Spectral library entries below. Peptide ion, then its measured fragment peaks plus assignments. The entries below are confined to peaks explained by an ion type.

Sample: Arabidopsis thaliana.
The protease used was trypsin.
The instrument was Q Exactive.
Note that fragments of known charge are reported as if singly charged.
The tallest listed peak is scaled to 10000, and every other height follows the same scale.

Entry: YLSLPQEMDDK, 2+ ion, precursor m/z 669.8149
129.101/591 [y1-H2O]
130.086/279 [y1-NH3]
136.075/5400 [imm. Y]
147.112/599 [y1]
173.127/324 [internal LS-CO]
201.123/379 [internal LS]
211.143/679 [internal LP]
226.117/737 [internal PQ]
249.158/6470 [a2]
262.138/367 [y2]
277.153/2791 [b2]
346.174/2976 [b3-H2O]
355.159/316 [internal PQE]
364.184/2336 [b3]
431.682/329 [y7 2+]
601.224/1186 [internal PQEMD]
637.246/366 [y5]
716.253/1262 [internal PQEMDD]
862.357/10000 [y7]
975.443/960 [y8]
1062.473/5381 [y9]
Estimated confidence: very strong